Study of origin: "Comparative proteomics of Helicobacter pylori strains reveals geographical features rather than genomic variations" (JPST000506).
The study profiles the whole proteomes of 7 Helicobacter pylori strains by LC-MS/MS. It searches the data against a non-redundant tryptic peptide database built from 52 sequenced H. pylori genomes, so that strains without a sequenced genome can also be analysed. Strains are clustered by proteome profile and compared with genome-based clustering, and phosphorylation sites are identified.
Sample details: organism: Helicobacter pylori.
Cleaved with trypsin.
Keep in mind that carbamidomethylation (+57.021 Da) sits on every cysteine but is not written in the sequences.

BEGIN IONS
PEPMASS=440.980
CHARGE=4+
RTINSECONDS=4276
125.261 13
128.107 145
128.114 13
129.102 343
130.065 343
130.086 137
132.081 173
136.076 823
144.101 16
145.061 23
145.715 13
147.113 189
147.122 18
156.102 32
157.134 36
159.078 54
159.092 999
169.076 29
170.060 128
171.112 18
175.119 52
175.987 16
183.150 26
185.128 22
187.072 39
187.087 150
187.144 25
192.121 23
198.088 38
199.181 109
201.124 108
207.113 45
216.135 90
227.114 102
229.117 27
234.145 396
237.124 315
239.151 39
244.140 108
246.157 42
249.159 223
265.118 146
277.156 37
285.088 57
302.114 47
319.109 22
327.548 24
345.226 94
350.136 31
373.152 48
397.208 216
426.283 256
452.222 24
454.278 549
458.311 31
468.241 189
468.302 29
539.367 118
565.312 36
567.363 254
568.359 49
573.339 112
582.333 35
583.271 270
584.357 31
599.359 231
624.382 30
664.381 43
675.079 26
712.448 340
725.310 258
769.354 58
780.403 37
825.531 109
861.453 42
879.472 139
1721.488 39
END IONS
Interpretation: AKHDLVGSALWDAYSK
Reliability: firm, 99%
Runners-up: none
Modifications: none
Calculated mass: 1759.8893 Da
Bonds covered: 10 of 15
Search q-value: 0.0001
Precursor neutral mass: 1759.891 Da
Fragment assignments: 159.092 (immonium W), 136.076 (immonium Y), 234.145 (y2), 129.102 (y1-H2O), 583.271 (y5), 397.208 (y3), 147.113 (y1), 468.241 (y4), 879.472 (b9), 130.086 (y1-NH3), 216.135 (y2-H2O), 769.354 (y6), 373.152 (int WDA), 664.381 (b6), 861.453 (b9-H2O), 565.312 (b5), 350.136 (int DAY), 452.222 (b4)